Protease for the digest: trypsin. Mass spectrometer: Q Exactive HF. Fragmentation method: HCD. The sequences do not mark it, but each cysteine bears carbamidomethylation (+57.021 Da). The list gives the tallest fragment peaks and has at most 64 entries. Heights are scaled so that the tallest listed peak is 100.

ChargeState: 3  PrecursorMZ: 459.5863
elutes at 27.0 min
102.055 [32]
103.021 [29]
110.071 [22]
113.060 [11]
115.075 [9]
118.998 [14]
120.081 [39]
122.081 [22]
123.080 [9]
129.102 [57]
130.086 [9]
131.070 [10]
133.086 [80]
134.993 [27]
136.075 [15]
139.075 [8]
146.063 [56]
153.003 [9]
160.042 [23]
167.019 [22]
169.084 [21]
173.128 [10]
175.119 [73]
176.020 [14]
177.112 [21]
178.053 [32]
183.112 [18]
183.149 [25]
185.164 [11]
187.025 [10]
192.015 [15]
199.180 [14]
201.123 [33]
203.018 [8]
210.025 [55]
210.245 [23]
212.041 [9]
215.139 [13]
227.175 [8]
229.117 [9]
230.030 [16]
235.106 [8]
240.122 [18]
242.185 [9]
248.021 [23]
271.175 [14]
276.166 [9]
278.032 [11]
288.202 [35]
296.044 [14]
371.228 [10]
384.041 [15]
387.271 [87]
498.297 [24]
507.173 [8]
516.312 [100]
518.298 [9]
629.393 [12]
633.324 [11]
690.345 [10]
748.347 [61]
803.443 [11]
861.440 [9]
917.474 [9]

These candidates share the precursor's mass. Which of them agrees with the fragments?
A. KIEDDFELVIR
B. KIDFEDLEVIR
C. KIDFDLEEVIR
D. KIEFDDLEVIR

Answer: D

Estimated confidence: 0.99
Ion assignments: {"imm E": 102.055, "imm F": 120.081, "y1": 175.119, "b3-H2O++": 177.112, "b2": 242.185, "y2-NH3": 271.175, "y2": 288.202, "b3": 371.228, "y3": 387.271, "y4-H2O": 498.297, "int EFDD": 507.173, "y4": 516.312, "b4": 518.298, "y5": 629.393, "b5": 633.324, "b6": 748.347, "b7": 861.440}